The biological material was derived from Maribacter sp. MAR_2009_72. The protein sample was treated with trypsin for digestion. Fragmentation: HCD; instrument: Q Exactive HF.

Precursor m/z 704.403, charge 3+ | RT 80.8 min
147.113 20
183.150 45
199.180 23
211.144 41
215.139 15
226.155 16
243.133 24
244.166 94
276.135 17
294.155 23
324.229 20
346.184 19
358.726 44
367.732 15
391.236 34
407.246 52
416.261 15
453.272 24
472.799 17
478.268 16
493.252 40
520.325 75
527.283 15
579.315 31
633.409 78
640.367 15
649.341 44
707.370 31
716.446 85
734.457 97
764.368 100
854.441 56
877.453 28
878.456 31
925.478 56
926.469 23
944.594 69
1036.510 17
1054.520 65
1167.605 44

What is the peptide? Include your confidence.
HGVLLITPLLEAFQTSFPK
Conf.: very strong, 99%
Alternative assignments: n/a

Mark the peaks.
y1 +K (147.113); y2 +P (244.166); y3 +F (391.236); y4 +S (478.268); y5 +T (579.315); y6 +Q (707.370); y7 +F (854.441); y8 +A (925.478); y9 +E (1054.520); y10 +L (1167.605); b3 +HGV (294.155); b5 +LL (520.325); b6 +I (633.409); b7 +T (734.457); b7++ (367.732); b8++ +P (416.261); b9 +L (944.594); b9++ (472.799); y2-H2O (226.155); y9-H2O (1036.510); b7-H2O (716.446); b7-H2O++ (358.726); int. PL-CO (183.150); int. PL (211.144); int. IT (215.139); int. LE (243.133); int. FQ (276.135); int. PLL (324.229); int. PLLE (453.272)

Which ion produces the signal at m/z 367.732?
At m/z 367.732 the ion is b7++, which denotes the first 7 residues (HGVLLIT), charge 2+.

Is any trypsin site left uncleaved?
Missed sites: 0.

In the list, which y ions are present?
y1, y2, y3, y4, y5, y6, y7, y8, y9 and y10.

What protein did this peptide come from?
Glyceraldehyde-3-phosphate dehydrogenase (NADP+) (SAMN05192540_2746, A0A1H4R2S0, Maribacter dokdonensis), residues 202 to 220; it is shared, with other genes numbering 1.